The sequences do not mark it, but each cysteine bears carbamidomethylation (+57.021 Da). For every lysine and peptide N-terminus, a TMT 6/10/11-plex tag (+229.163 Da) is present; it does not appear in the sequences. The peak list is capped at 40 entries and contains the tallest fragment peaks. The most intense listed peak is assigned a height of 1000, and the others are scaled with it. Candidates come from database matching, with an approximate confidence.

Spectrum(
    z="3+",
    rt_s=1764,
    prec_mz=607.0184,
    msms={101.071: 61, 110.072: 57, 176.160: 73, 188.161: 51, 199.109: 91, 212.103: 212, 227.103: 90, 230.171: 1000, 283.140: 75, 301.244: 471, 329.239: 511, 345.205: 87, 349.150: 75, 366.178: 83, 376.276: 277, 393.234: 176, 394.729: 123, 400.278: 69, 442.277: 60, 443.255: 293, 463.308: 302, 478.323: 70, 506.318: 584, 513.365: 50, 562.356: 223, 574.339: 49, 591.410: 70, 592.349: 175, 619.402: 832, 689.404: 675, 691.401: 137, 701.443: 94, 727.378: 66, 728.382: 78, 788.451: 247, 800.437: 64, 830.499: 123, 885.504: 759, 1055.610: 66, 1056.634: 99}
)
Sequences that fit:
  YLIPNATQPESK 0.99
Modifications: only the fixed ones | Chemical formula: C77[13C]8H137N17[15N]2O24 | Monoisotopic mass: 1818.0293 Da | Share of listed intensity explained: 58% | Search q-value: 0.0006 | Protein's organism: Homo sapiens | Observed mass: 1818.033 Da | Residues whose order the peaks leave open: P4-N5, A6-Q8
Annotation: 101.071 (Q immonium); 199.109 (internal PE-28); 212.103 (internal PN); 227.103 (internal PE); 230.171 (intact tag); 283.140 (internal PNA); 345.205 (y4^2+); 376.276 (y1); 393.234 (b1); 463.308 (y2); 478.323 (a2); 506.318 (b2); 574.339 (y3-18); 591.410 (a3); 592.349 (y3); 619.402 (b3); 689.404 (y4); 800.437 (y5-17); 830.499 (b5)

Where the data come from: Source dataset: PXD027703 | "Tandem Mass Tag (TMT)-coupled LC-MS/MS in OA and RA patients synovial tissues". Sample: Homo sapiens. Sample conditions: run type: fraction series; material: synovial tissue; mixed groups: rheumatoid arthritis pools and osteoarthritis pools; extract: high pH reversed-phase peptide fraction. Proteins were digested with trypsin. The measurements used Q Exactive as the mass spectrometer and HCD for fragmentation.